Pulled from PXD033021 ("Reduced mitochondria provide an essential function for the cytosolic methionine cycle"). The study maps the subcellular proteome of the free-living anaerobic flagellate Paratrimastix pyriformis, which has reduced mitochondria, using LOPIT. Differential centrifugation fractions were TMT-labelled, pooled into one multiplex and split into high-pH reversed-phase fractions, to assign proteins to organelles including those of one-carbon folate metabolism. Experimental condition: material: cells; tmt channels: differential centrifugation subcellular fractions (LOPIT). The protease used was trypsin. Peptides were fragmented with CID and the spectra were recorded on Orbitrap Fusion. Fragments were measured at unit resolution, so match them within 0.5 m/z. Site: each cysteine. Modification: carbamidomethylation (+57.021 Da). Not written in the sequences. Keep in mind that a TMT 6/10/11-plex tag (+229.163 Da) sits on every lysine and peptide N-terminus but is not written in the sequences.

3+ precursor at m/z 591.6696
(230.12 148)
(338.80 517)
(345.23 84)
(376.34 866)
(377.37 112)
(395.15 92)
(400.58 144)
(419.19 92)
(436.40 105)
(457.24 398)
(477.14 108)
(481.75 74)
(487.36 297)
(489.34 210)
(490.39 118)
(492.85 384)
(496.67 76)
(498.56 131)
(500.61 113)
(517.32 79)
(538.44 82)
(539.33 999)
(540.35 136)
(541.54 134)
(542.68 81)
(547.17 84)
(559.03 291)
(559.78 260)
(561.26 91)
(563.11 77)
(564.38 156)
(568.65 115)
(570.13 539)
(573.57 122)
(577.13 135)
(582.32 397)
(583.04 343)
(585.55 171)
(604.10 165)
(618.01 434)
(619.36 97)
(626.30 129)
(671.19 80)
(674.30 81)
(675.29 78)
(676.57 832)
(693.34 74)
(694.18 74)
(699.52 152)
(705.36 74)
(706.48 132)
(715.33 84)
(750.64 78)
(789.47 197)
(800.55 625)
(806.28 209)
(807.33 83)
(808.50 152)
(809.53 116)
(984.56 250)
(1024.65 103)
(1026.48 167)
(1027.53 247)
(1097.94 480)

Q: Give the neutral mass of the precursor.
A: The expression (m/z − 1.00728) × 3 evaluates to 1771.987 Da.

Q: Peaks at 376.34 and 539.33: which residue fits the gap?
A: A gap of 162.99 fits tyrosine (Y), residue mass 163.06.

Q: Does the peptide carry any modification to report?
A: No, nothing to report.

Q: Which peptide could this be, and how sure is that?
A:
1. DTPGAELALHYK - 0.99

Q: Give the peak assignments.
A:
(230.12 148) [?]
(338.80 517) [y3 2+]
(345.23 84) [b1]
(376.34 866) [y1]
(377.37 112) [y1 iso1]
(395.15 92) [?]
(400.58 144) [?]
(419.19 92) [?]
(436.40 105) [?]
(457.24 398) [b7 2+]
(477.14 108) [y11 3+]
(481.75 74) [?]
(487.36 297) [y6 2+]
(489.34 210) [?]
(490.39 118) [?]
(492.85 384) [b8 2+]
(496.67 76) [?]
(498.56 131) [?]
(500.61 113) [?]
(517.32 79) [?]
(538.44 82) [?]
(539.33 999) [y2]
(540.35 136) [y2 iso1]
(541.54 134) [?]
(542.68 81) [?]
(547.17 84) [?]
(559.03 291) [?]
(559.78 260) [?]
(561.26 91) [?]
(563.11 77) [?]
(564.38 156) [?]
(568.65 115) [?]
(570.13 539) [?]
(573.57 122) [?]
(577.13 135) [?]
(582.32 397) [b4-H2O]
(583.04 343) [?]
(585.55 171) [?]
(604.10 165) [?]
(618.01 434) [b10 2+]
(619.36 97) [?]
(626.30 129) [?]
(671.19 80) [b5]
(674.30 81) [?]
(675.29 78) [?]
(676.57 832) [y3]
(693.34 74) [?]
(694.18 74) [?]
(699.52 152) [b11 2+]
(705.36 74) [?]
(706.48 132) [?]
(715.33 84) [y11 2+]
(750.64 78) [?]
(789.47 197) [y4]
(800.55 625) [b6]
(806.28 209) [?]
(807.33 83) [?]
(808.50 152) [?]
(809.53 116) [?]
(984.56 250) [b8]
(1024.65 103) [?]
(1026.48 167) [?]
(1027.53 247) [?]
(1097.94 480) [?]

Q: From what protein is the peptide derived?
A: non-specific serine/threonine protein kinase (PAPYR_9255, A0ABQ8U8W4), residues 608 to 619.